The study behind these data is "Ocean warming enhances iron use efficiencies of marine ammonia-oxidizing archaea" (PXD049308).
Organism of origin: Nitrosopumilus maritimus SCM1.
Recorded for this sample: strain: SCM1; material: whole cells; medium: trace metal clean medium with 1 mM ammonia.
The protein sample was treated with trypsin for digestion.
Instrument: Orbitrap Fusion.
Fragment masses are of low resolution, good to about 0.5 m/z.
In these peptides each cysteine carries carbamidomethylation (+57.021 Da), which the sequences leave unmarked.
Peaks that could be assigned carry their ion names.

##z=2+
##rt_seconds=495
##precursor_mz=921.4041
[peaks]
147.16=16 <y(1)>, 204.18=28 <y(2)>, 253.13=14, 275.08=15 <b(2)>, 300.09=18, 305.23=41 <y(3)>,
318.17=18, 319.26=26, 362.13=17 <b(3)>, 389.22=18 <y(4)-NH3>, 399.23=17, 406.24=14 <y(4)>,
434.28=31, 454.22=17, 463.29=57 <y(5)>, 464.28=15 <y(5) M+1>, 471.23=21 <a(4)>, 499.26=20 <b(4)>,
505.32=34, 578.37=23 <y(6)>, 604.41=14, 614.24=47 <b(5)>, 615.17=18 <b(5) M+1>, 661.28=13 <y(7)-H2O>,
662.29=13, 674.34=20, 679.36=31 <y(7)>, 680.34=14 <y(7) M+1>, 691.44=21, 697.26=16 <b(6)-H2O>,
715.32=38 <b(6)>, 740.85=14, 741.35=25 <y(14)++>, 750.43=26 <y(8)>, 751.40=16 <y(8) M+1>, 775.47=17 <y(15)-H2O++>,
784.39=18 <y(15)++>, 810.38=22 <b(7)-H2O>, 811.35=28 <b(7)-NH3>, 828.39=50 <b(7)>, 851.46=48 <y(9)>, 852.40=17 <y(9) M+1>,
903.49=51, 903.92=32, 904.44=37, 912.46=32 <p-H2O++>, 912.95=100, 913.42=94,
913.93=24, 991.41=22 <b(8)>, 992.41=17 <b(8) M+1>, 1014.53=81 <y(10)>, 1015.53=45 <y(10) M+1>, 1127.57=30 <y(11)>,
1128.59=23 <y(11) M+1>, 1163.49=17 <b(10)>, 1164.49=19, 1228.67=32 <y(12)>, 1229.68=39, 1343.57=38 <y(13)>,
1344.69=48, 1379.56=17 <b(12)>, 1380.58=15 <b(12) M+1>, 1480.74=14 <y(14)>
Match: CNSHDTIYTATDGTTGK (prob. 99%)
Elemental formula: C74H116N22O31S | Precursor error: +2.1 ppm | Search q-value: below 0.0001 | Observed mass: 1840.794 Da | Order not shown by the fragments: C1-N2